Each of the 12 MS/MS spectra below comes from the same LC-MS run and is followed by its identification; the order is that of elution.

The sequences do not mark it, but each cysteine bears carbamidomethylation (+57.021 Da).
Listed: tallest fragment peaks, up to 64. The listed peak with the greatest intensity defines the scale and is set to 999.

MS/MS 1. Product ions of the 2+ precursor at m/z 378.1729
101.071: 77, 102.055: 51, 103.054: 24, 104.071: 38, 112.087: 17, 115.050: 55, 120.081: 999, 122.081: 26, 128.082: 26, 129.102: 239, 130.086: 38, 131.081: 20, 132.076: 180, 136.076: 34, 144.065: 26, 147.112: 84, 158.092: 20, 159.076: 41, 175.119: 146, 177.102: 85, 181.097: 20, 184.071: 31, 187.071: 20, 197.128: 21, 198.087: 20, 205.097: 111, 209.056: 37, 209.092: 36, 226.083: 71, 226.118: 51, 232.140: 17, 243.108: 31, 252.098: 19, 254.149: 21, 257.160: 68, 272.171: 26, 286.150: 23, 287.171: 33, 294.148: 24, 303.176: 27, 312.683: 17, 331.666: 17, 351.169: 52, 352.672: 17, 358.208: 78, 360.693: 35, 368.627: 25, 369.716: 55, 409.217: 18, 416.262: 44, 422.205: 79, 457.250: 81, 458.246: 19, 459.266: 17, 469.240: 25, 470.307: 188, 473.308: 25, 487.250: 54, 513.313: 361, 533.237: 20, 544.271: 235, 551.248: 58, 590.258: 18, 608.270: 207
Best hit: FGEAGM(ox)K
Probability: 99%
Calculated monoisotopic mass: 754.3320 Da; Explained intensity: 53%; Measured neutral mass: 754.331 Da; Order not shown by the fragments: none
Assigned peaks:
  102.055 imm(E)
  120.081 imm(F)
  129.102 y1-H2O+
  130.086 y1-NH3+
  147.112 y1+
  177.102 a2+
  205.097 b2+
  287.171 y3-CH4SO+
  294.148 y2+
  351.169 y3+
  358.208 y4-CH4SO+
  422.205 y4+
  487.250 y5-CH4SO+
  533.237 y5-H2O+
  544.271 y6-CH4SO+
  551.248 y5+
  590.258 y6-H2O+
  608.270 y6+

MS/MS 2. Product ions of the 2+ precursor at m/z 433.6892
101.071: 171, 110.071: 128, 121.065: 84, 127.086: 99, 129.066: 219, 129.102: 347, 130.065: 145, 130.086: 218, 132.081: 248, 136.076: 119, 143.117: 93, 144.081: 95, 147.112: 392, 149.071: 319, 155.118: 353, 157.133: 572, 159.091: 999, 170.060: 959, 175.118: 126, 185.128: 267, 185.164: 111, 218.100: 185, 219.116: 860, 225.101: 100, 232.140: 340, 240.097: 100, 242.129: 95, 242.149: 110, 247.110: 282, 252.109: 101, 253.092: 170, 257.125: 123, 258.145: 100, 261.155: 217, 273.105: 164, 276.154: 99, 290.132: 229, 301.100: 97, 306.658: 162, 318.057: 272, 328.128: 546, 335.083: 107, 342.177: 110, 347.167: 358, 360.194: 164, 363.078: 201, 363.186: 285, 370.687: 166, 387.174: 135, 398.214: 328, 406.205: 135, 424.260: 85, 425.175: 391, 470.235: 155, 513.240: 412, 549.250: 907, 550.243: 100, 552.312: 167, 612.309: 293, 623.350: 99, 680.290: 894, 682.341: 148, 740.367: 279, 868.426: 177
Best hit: WMGESEK
Probability: 99%
Calculated monoisotopic mass: 865.3640 Da; Explained intensity: 29%; Source protein: Vesicle-fusing ATPase (AXG93_1847s1450, A0A176VH70); Measured neutral mass: 865.364 Da; Order not shown by the fragments: G3-E4
Assigned peaks:
  129.102 y1-H2O+
  130.086 y1-NH3+
  147.112 y1+
  159.091 imm(W)
  258.145 y2-H2O+
  276.154 y2+
  290.132 a2+
  363.186 y3+
  425.175 prec-NH3++
  549.250 y5+
  680.290 y6+
Looks chimeric with: M(ox)VIAGAGAVDHNK (3+), giving b2+ 247.110, y2+ 261.155, b3+ 360.194, y3+ 398.214, y4+ 513.240, y5+ 612.309, y7+ 740.367, y9+ 868.426

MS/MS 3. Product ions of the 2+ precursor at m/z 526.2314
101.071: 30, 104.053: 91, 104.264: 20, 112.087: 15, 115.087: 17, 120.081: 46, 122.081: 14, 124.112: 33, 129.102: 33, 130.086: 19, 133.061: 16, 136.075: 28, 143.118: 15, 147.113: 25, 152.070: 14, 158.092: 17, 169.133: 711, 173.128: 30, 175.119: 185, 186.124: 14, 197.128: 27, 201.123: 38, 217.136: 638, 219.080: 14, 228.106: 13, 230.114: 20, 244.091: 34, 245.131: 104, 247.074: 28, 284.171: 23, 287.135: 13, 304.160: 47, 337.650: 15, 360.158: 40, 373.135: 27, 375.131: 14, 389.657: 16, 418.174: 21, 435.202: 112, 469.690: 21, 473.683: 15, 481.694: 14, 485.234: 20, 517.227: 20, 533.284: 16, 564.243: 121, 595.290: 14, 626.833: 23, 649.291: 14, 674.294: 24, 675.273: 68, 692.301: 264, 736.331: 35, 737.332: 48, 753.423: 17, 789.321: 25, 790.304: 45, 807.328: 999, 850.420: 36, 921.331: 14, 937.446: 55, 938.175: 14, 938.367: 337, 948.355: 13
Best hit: LMDQEMER
Probability: 99%
Calculated monoisotopic mass: 1050.4474 Da; Explained intensity: 69%; Measured neutral mass: 1050.448 Da; Order not shown by the fragments: none
Assigned peaks:
  101.071 imm(Q)
  104.053 imm(M)
  112.087 imm(R-NH3)
  158.092 y1-NH3+
  175.119 y1+
  217.136 a2+
  219.080 int(MD-CO)
  244.091 int(DQ)
  245.131 b2+
  247.074 int(MD)
  287.135 y2-NH3+
  304.160 y2+
  337.650 y5-H2O++
  360.158 b3+
  373.135 int(DQE)
  375.131 int(MDQ)
  418.174 y3-NH3+
  435.202 y3+
  469.690 y7++
  517.227 prec-H2O++
  564.243 y4+
  674.294 y5-H2O+
  675.273 y5-NH3+
  692.301 y5+
  789.321 y6-H2O+
  790.304 y6-NH3+
  807.328 y6+
  938.367 y7+

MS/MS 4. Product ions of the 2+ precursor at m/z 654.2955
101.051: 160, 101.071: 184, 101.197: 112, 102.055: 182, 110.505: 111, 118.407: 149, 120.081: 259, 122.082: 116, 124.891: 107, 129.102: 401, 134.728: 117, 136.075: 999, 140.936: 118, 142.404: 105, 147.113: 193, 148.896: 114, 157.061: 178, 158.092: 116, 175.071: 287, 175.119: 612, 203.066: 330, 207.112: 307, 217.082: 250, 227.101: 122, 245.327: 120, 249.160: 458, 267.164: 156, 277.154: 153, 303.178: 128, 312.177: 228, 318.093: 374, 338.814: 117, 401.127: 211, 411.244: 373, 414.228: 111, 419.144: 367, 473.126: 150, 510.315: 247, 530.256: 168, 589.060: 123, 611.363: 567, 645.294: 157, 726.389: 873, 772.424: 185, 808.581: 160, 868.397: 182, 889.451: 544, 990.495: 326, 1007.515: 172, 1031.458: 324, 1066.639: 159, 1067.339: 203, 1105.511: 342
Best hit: SDDTYDTVVHR
Probability: 99%
Calculated monoisotopic mass: 1306.5790 Da; Explained intensity: 52%; Source protein: non-specific serine/threonine protein kinase (Mp_7g18010, A0AAF6C0Y3); Measured neutral mass: 1306.576 Da; Order not shown by the fragments: S1-D2
Assigned peaks:
  136.075 imm(Y)
  158.092 y1-NH3+
  175.071 a2+
  175.119 y1+
  203.066 b2+
  217.082 int(DT)
  312.177 y2+
  318.093 b3+
  401.127 b4-H2O+
  411.244 y3+
  419.144 b4+
  510.315 y4+
  611.363 y5+
  645.294 prec-H2O++
  726.389 y6+
  889.451 y7+
  990.495 y8+

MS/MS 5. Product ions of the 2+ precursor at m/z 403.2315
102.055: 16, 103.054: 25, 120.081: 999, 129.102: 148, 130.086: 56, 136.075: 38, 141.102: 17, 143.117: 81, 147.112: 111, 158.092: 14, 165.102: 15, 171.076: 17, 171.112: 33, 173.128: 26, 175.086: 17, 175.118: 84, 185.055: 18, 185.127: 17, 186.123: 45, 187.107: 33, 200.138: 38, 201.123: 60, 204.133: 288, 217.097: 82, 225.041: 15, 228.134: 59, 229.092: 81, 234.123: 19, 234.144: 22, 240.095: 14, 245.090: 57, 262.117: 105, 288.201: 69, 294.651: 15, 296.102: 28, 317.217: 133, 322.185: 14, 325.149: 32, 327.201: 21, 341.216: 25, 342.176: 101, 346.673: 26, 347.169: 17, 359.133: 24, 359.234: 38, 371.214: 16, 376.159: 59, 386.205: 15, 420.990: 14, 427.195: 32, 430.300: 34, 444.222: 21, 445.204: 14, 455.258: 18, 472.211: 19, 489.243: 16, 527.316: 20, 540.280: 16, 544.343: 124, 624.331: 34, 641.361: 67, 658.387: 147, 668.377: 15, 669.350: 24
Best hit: FNNLIGK
Probability: 99%
Calculated monoisotopic mass: 804.4494 Da; Explained intensity: 75%; Measured neutral mass: 804.448 Da; Order not shown by the fragments: none
Assigned peaks:
  120.081 imm(F)
  129.102 y1-H2O+
  130.086 y1-NH3+
  143.117 int(IG-CO)
  147.112 y1+
  171.112 int(IG)
  186.123 y2-H2O+
  187.107 y2-NH3+
  200.138 int(NL-CO)
  204.133 y2+
  228.134 int(NL)
  229.092 int(NN)
  234.123 a2+
  245.090 b2-NH3+
  262.117 b2+
  317.217 y3+
  341.216 int(NLI)
  342.176 int(NNL)
  359.133 b3-NH3+
  376.159 b3+
  430.300 y4+
  455.258 int(NNLI)
  489.243 b4+
  527.316 y5-NH3+
  544.343 y5+
  641.361 y6-NH3+
  658.387 y6+

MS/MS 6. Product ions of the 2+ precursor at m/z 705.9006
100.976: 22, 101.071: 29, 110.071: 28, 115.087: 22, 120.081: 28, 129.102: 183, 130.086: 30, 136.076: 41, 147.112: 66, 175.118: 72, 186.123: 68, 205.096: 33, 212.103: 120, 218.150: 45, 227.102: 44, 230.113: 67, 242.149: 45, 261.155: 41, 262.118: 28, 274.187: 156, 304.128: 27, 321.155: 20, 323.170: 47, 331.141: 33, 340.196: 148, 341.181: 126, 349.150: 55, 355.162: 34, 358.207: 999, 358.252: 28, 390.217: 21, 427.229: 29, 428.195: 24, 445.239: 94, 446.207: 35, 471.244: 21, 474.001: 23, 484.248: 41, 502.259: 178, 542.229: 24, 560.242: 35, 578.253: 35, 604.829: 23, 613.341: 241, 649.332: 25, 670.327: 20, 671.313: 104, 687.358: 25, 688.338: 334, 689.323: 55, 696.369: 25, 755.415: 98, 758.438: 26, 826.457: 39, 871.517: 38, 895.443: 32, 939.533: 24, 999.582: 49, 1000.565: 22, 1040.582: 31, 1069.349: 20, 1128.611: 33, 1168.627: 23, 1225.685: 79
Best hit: GKPEQLDAQILAK
Probability: 99%
Calculated monoisotopic mass: 1409.7878 Da; Explained intensity: 20%; Measured neutral mass: 1409.787 Da; Order not shown by the fragments: G1-K2, P3-E4, D7-Q9
Assigned peaks:
  101.071 imm(Q)
  129.102 y1-H2O+
  130.086 y1-NH3+
  147.112 y1+
  186.123 b2+
  218.150 y2+
  484.248 b9++
  604.829 y11-NH3++
  613.341 y11++
  758.438 y7+
  871.517 y8+
  999.582 y9+
  1225.685 y11+

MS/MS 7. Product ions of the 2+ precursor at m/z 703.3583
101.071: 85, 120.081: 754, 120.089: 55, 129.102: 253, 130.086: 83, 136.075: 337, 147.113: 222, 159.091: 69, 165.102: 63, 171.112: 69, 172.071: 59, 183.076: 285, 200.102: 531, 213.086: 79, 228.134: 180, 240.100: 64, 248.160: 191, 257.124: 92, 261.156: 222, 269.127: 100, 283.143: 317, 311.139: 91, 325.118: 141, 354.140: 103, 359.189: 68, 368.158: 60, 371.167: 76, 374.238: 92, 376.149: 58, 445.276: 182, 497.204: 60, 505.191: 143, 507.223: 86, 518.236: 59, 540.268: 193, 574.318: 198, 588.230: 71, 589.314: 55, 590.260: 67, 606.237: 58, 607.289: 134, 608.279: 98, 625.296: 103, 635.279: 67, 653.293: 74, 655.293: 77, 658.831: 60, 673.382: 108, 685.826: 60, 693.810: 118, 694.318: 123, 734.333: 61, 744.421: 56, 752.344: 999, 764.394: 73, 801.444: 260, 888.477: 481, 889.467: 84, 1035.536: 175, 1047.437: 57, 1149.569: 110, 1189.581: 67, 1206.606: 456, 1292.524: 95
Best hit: AQGNFSGAVEALNK
Probability: 99%
Calculated monoisotopic mass: 1404.6997 Da; Explained intensity: 53%; Measured neutral mass: 1404.702 Da; Order not shown by the fragments: A1-Q2
Assigned peaks:
  101.071 imm(Q)
  120.081 imm(F)
  129.102 y1-H2O+
  130.086 y1-NH3+
  147.113 y1+
  171.112 int(AV)
  172.071 int(GN)
  183.076 b2-NH3+
  200.102 b2+
  228.134 int(LN)
  240.100 b3-NH3+
  257.124 b3+
  261.156 y2+
  354.140 b4-NH3+
  371.167 b4+
  374.238 y3+
  445.276 y4+
  518.236 b5+
  574.318 y5+
  658.831 y13-H2O++
  673.382 y6+
  744.421 y7+
  801.444 y8+
  888.477 y9+
  1035.536 y10+
  1189.581 y12-NH3+
  1206.606 y12+

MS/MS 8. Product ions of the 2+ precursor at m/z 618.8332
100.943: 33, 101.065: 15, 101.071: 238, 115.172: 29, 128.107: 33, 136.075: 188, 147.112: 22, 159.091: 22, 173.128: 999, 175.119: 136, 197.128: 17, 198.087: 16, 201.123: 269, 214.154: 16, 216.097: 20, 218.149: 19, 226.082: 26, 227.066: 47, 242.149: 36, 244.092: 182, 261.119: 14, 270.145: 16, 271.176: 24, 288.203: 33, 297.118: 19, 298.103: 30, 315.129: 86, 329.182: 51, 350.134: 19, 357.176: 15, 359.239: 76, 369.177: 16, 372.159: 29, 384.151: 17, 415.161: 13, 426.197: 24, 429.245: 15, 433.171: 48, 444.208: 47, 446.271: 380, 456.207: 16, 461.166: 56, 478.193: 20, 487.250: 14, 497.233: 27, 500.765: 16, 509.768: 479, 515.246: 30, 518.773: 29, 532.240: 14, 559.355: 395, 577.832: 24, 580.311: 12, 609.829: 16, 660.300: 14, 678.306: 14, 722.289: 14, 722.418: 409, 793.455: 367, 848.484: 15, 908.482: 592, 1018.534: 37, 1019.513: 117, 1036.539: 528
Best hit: SIQDAYISAIR
Probability: 99%
Calculated monoisotopic mass: 1235.6510 Da; Explained intensity: 90%; Measured neutral mass: 1235.652 Da; Order not shown by the fragments: S1-I2
Assigned peaks:
  101.071 imm(Q)
  136.075 imm(Y)
  173.128 a2+
  175.119 y1+
  201.123 b2+
  214.154 int(IQ-CO)
  216.097 int(QD-CO)
  242.149 int(IQ)
  244.092 int(QD)
  271.176 y2-NH3+
  288.203 y2+
  315.129 int(QDA)
  329.182 b3+
  350.134 int(DAY)
  357.176 int(IQD)
  359.239 y3+
  426.197 b4-H2O+
  429.245 y4-NH3+
  444.208 b4+
  446.271 y4+
  478.193 int(QDAY)
  487.250 a5+
  497.233 b5-H2O+
  509.768 y9-H2O++
  515.246 b5+
  518.773 y9++
  559.355 y5+
  609.829 prec-H2O++
  660.300 b6-H2O+
  678.306 b6+
  722.418 y6+
  793.455 y7+
  908.482 y8+
  1018.534 y9-H2O+
  1019.513 y9-NH3+
  1036.539 y9+

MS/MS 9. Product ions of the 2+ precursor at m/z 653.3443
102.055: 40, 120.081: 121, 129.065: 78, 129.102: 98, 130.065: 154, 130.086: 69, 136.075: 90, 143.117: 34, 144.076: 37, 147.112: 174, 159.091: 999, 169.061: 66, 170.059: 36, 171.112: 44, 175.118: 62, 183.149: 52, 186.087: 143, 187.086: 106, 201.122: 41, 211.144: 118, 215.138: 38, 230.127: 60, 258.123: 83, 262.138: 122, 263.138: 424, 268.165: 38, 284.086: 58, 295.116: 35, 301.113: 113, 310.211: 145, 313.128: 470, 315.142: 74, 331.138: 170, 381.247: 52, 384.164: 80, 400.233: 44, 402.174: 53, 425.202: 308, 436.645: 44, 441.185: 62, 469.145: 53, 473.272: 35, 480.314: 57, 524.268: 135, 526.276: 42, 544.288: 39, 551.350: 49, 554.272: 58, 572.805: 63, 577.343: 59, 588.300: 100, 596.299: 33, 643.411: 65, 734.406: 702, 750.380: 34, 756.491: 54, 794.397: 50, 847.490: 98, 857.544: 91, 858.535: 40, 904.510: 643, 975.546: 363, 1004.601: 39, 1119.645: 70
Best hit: GSWAGLPLVYDK
Probability: 99%
Calculated monoisotopic mass: 1304.6765 Da; Explained intensity: 76%; Source protein: Prephenate/arogenate dehydrogenase domain-containing protein (AXG93_4324s1360, A0A176W000); Measured neutral mass: 1304.674 Da; Order not shown by the fragments: G1-W3, P7-L8
Assigned peaks:
  129.065 int(AG)
  129.102 y1-H2O+
  130.086 y1-NH3+
  136.075 imm(Y)
  143.117 int(GL-CO)
  147.112 y1+
  159.091 imm(W)
  171.112 int(GL)
  183.149 int(LP-CO)
  211.144 int(LP)
  230.127 int(WA-CO)
  258.123 int(WA)
  262.138 y2+
  263.138 int(VY)
  268.165 int(GLP)
  310.211 int(PLV)
  313.128 b3-H2O+
  315.142 int(WAG)
  331.138 b3+
  381.247 int(GLPL)
  384.164 b4-H2O+
  402.174 b4+
  425.202 y3+
  441.185 b5-H2O+
  473.272 int(PLVY)
  524.268 y4+
  554.272 b6-H2O+
  572.805 y10-NH3++
  588.300 int(PLVYD)
  734.406 y6+
  847.490 y7+
  904.510 y8+
  975.546 y9+

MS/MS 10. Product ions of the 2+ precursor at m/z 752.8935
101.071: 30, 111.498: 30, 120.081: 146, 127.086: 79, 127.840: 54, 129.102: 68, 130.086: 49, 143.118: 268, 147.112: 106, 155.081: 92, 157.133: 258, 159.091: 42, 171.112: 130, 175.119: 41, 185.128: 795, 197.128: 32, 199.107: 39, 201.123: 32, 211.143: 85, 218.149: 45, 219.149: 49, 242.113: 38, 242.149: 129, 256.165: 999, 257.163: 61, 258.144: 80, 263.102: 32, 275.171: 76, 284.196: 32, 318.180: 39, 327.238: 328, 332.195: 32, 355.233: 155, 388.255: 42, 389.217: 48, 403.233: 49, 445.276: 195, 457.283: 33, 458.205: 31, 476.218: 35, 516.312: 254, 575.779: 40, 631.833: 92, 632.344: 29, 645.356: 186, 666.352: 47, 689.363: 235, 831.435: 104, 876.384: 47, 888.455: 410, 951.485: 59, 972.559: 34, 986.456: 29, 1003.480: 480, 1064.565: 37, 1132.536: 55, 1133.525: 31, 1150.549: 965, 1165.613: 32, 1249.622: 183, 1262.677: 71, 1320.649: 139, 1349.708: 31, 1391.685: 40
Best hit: LAAVFDGWEAGLQK
Probability: 99%
Calculated monoisotopic mass: 1503.7722 Da; Explained intensity: 81%; Measured neutral mass: 1503.772 Da; Order not shown by the fragments: none
Assigned peaks:
  101.071 imm(Q)
  120.081 imm(F)
  129.102 y1-H2O+
  130.086 y1-NH3+
  143.118 int(AV-CO)
  147.112 y1+
  157.133 a2+
  159.091 imm(W)
  171.112 int(AV)
  185.128 b2+
  242.149 int(LQ)
  256.165 b3+
  258.144 y2-NH3+
  263.102 int(FD)
  275.171 y2+
  318.180 int(AVF)
  327.238 a4+
  355.233 b4+
  388.255 y3+
  389.217 int(AAVF)
  445.276 y4+
  516.312 y5+
  575.779 y10++
  645.356 y6+
  831.435 y7+
  888.455 y8+
  986.456 y9-NH3+
  1003.480 y9+
  1132.536 y10-H2O+
  1133.525 y10-NH3+
  1150.549 y10+
  1249.622 y11+
  1320.649 y12+
  1391.685 y13+

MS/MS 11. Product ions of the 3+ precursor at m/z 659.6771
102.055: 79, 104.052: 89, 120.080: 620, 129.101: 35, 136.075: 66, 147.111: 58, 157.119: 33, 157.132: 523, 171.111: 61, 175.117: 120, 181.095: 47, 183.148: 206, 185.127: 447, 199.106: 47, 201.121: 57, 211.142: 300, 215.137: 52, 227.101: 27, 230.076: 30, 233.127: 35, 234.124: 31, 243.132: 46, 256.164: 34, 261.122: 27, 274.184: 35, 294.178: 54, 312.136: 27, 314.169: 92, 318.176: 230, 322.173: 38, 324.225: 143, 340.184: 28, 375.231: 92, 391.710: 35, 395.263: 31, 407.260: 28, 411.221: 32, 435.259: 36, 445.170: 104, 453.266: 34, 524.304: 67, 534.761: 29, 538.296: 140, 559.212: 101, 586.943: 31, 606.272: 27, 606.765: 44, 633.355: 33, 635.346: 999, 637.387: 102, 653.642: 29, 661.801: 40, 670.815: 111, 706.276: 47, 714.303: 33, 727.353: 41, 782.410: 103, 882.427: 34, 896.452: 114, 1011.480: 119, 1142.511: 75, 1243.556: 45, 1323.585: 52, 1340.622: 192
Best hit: ALEPILPTMDNFPYTVR
Probability: 99%
Calculated monoisotopic mass: 1976.0077 Da; Explained intensity: 91%; Measured neutral mass: 1976.009 Da; Order not shown by the fragments: A1-L2
Assigned peaks:
  102.055 imm(E)
  104.052 imm(M)
  120.080 imm(F)
  136.075 imm(Y)
  157.132 a2+
  171.111 int(PT-CO)
  175.117 y1+
  181.095 int(PT-H2O)
  183.148 int(PI-CO)
  185.127 b2+
  199.106 int(PT)
  201.121 int(TV)
  211.142 int(PI)
  215.137 int(LE-CO)
  227.101 int(EP)
  230.076 int(DN)
  233.127 int(PY-CO)
  243.132 int(LE)
  261.122 int(PY)
  274.184 y2+
  314.169 b3+
  318.176 y5++
  322.173 int(LEP-H2O)
  324.225 int(PIL)
  340.184 int(LEP)
  375.231 y3+
  391.710 y6++
  411.221 b4+
  445.170 int(PTMD)
  453.266 int(LEPI)
  524.304 b5+
  538.296 y4+
  559.212 int(PTMDN)
  635.346 y5+
  637.387 b6+
  661.801 y11-H2O++
  670.815 y11++
  706.276 int(PTMDNF)
  727.353 y12++
  782.410 y6+
  896.452 y7+
  1011.480 y8+
  1142.511 y9+
  1243.556 y10+
  1323.585 y11-NH3+
  1340.622 y11+

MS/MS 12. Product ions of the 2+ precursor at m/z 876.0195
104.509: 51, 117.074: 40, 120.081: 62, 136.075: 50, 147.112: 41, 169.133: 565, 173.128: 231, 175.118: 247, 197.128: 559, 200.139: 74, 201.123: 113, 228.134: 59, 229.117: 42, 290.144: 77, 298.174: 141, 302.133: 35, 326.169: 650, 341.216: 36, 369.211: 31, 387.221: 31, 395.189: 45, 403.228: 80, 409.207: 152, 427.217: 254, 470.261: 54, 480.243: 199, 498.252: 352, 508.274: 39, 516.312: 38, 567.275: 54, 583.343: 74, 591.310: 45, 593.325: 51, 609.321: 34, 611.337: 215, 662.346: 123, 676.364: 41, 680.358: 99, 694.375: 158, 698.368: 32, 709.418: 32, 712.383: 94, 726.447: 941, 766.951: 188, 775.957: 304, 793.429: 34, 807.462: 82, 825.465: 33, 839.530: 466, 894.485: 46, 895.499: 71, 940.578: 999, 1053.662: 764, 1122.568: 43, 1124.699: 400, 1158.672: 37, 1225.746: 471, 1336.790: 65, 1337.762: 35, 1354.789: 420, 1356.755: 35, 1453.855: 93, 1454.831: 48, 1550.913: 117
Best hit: SIPVETALTLPLLIDR
Probability: 99%
Calculated monoisotopic mass: 1750.0240 Da; Explained intensity: 82%; Source protein: Uncharacterized protein (AXG93_517s1380, A0A176VJN6); Measured neutral mass: 1750.024 Da; Order not shown by the fragments: S1-I2, P11-L12
Assigned peaks:
  169.133 int(PV-CO)
  173.128 a2+
  175.118 y1+
  197.128 int(PV)
  201.123 b2+
  229.117 int(VE)
  290.144 y2+
  298.174 b3+
  302.133 int(ETA)
  326.169 int(PVE)
  387.221 int(TALT)
  403.228 y3+
  427.217 int(PVET)
  498.252 int(PVETA)
  508.274 b5-H2O+
  516.312 y4+
  609.321 b6-H2O+
  611.337 int(PVETAL)
  680.358 b7-H2O+
  698.368 b7+
  709.418 y6-NH3+
  726.447 y6+
  766.951 y14-H2O++
  775.957 y14++
  839.530 y7+
  894.485 b9-H2O+
  940.578 y8+
  1053.662 y9+
  1124.699 y10+
  1225.746 y11+
  1337.762 y12-NH3+
  1354.789 y12+
  1453.855 y13+
  1550.913 y14+

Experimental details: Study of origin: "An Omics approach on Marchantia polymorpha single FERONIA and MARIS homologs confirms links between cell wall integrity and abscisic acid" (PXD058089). Sample source (organism): Marchantia polymorpha. Sample details: run type: fraction series; material: thallus with rhizoids; pooled conditions: Tak-1, Tak-2, Mpfer-1, Mpmri-1; extract: strong cation exchange fractionation; fraction: SCX fraction 6. Enzyme: trypsin. Precursors were fragmented using HCD; instrument: Q Exactive Plus.